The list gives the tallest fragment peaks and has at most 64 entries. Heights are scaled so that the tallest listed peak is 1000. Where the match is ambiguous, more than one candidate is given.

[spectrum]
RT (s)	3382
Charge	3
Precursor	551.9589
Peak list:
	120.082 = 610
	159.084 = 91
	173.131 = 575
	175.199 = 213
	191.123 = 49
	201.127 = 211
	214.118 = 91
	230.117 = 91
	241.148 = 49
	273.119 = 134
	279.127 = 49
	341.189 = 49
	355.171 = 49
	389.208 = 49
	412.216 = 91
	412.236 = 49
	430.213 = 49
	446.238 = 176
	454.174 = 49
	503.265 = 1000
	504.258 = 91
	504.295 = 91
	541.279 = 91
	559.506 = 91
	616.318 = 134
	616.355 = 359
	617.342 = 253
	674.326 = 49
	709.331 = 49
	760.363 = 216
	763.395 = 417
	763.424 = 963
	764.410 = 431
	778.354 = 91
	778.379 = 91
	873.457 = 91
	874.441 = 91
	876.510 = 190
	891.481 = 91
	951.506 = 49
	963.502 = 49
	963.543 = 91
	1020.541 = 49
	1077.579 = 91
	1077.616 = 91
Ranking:
1. TVSAAFNSLFLGGVDR [99%]
Precursor mass error: +1.6 ppm | Intensity explained: 61% | Bonds covered: 9 of 15 | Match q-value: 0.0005 | Order not fixed by the main ion series: T1-V2, S3-F6, V14-R16
Peak assignments:
120.082  Imm-F
173.131  a(2)
201.127  b(2)
214.118  GGV internal
230.117  SAA internal
273.119  y(2)-17
341.189  b(4)-18
389.208  y(3)
412.216  b(5)-18
446.238  y(4)
503.265  y(5)
616.355  y(6)
674.326  b(7)-17
760.363  b(8)-18
763.395  y(7)
778.379  b(8)
873.457  b(9)-18
874.441  b(9)-17
876.510  y(8)
891.481  b(9)
963.543  y(9)
1020.541  b(10)-18
1077.579  y(10)

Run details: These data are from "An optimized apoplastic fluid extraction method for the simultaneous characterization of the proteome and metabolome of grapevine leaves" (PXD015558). Organism(s): Vitis vinifera. The study optimises a vacuum-infiltration-centrifugation method to extract apoplastic fluid from grapevine leaves for simultaneous proteome and metabolome profiling. Two cultivars, Trincadeira and Regent, were sampled from clonal plants. Proteins were fractionated by 1D gel and digested in-gel. The peptides come from proteins digested with trypsin. The measurements were made on TripleTOF 6600.